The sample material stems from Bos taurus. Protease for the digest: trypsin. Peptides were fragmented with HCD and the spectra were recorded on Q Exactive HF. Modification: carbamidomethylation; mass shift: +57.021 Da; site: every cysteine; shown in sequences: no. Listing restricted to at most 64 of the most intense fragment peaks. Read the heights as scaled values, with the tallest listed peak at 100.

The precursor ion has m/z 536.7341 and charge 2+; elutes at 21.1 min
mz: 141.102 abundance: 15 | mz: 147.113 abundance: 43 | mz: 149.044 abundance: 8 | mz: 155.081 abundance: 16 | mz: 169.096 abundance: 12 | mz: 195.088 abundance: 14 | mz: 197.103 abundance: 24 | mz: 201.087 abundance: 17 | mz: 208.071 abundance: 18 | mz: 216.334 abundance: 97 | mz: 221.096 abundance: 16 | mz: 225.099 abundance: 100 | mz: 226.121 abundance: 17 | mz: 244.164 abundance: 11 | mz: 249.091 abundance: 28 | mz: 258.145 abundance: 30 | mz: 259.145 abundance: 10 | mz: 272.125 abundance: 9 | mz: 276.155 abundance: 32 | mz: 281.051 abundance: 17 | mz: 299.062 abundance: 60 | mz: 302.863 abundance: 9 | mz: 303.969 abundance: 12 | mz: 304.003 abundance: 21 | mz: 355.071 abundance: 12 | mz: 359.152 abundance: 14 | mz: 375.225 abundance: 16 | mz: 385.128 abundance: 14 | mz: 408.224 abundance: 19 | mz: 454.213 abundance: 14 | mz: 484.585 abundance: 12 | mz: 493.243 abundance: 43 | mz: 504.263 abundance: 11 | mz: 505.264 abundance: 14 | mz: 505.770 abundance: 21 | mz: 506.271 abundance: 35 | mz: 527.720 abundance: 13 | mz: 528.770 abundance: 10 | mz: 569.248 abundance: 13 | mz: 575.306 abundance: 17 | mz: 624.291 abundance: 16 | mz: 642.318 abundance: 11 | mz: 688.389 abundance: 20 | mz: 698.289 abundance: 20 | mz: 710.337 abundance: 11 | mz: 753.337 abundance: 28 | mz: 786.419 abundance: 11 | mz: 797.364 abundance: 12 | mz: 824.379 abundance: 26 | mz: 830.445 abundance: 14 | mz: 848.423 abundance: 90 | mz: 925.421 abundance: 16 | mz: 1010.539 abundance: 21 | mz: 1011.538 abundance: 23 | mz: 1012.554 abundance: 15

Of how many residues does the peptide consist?
A total of 9 residues.

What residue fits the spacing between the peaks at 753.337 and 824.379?
Gap of 71.042 observed, consistent with residue mass 71.037 for alanine (A).

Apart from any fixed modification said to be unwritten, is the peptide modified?
Yes. What should be reported: oxidation on M1.

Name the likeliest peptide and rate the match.
M(ox)TAETDFNK
Reliability: very high, 99%

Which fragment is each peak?
147.11 is y1; 408.22 is y3; 753.34 is y6; 824.38 is y7; 925.42 is y8; 249.09 is b2; 454.21 is y8-H2O^2; 221.10 is a2
Likely co-fragmented peptide: SHCIAEVEK (2+), giving 225.10 is b2; 276.16 is y2; 375.23 is y3; 385.13 is b3; 504.26 is y4; 569.25 is b5; 575.31 is y5; 688.39 is y6; 698.29 is b6; 797.36 is b7; 848.42 is y7